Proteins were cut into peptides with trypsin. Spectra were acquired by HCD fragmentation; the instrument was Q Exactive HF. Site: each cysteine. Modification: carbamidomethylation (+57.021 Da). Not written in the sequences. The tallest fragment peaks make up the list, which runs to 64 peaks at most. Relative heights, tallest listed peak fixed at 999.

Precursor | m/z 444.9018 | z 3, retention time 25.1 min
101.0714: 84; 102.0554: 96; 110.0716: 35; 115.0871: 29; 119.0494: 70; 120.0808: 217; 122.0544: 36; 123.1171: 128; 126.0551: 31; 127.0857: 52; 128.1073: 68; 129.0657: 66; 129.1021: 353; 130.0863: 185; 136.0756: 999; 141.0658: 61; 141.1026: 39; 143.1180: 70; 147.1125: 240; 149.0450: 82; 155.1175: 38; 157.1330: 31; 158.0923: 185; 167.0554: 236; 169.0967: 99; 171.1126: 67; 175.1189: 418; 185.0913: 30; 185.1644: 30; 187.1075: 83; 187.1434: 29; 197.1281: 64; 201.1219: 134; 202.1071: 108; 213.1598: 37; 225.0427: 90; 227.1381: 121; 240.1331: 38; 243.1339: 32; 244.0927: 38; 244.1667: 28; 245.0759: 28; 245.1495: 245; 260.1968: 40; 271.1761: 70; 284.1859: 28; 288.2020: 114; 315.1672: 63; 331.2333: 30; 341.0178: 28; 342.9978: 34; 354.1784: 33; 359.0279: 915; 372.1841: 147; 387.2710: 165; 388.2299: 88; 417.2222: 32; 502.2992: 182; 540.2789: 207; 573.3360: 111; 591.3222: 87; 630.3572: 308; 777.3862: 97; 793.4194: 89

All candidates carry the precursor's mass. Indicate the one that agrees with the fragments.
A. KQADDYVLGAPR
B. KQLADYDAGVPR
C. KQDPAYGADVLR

It is C, KQDPAYGADVLR.

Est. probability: 0.99
Ions assigned: imm(Q) 101.0714 | b2-H2O++ 120.0808 | GA internal 129.0657 | imm(Y) 136.0756 | PA-CO internal 141.1026 | y1-NH3 158.0923 | PA internal 169.0967 | y1 175.1189 | VL-CO internal 185.1644 | VL internal 213.1598 | b2-NH3 240.1331 | QD internal 244.0927 | y2-NH3 271.1761 | y2 288.2020 | b3-H2O 354.1784 | b3 372.1841 | y3 387.2710 | y4 502.2992 | b5 540.2789 | y5 573.3360 | y6 630.3572 | y7 793.4194